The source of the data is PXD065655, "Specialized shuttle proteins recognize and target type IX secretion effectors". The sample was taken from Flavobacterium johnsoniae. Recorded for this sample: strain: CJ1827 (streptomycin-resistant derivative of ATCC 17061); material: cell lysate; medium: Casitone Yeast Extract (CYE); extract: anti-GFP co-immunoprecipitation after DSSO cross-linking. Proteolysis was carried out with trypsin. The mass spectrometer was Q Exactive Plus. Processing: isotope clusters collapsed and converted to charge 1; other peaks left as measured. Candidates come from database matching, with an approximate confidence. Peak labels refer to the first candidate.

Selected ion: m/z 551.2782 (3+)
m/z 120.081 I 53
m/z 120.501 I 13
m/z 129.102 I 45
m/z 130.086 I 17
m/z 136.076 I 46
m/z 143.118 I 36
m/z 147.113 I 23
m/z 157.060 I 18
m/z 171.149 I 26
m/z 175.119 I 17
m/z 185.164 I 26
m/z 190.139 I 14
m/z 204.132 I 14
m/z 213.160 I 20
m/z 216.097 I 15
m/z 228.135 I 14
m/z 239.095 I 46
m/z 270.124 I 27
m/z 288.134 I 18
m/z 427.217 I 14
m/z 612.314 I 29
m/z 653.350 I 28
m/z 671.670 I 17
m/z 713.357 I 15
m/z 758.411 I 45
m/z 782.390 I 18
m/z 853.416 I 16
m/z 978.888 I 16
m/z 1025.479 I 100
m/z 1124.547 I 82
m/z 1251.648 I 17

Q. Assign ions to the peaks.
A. y1 +R at 175.119; y6 at 653.350; y7 +E at 782.390; y8^2+ +A at 427.217; y9 +D[Carbamidomethyl] at 1025.479; y10 +V at 1124.547; y11^2+ +V at 612.314; a2 at 288.134

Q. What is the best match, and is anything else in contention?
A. EWIVVD[Carbamidomethyl]AEGHNLGR, 0.90

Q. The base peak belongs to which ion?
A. That's y9 at m/z 1025.479, in other words the last 9 residues (DAEGHNLGR), charge 1+.